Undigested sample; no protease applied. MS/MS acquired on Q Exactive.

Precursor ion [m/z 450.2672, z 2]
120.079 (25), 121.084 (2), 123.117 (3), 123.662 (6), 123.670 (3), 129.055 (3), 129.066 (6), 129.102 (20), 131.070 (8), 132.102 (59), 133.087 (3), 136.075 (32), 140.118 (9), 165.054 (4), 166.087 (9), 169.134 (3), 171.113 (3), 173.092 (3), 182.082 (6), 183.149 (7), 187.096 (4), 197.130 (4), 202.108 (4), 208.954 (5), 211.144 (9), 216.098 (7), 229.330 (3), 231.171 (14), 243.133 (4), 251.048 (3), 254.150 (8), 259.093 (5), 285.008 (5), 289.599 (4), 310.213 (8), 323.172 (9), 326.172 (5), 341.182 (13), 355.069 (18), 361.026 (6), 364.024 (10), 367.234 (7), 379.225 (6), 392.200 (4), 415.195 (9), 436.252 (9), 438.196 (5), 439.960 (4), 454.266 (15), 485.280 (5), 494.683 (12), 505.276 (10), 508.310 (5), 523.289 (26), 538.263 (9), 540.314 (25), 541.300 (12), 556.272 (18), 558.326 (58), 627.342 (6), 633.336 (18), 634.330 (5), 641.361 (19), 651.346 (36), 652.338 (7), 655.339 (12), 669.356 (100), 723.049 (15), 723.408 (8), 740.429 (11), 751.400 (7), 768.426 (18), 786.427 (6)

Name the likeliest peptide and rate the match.
- LPVGSSQVL 99%

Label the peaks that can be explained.
y1 132.102, a2 183.149, b2 211.144, y2 231.171, internal PVG 254.150, b3 310.213, internal PVGS 341.182, b4 367.234, b5-H2O 436.252, b5 454.266, b6-H2O 523.289, b6 541.300, internal PVGSSQ 556.272, a7 641.361, b7-H2O 651.346, b7 669.356, a8 740.429, b8-NH3 751.400, b8 768.426

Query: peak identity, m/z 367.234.
m/z 367.234 corresponds to b4, i.e. the first 4 residues (LPVG), charge 1+.

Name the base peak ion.
For m/z 669.356, the assignment is b7: the first 7 residues (LPVGSSQ), charge 1+.

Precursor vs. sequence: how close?
That is an error of +8.3 ppm, since the calculated m/z is 450.2635.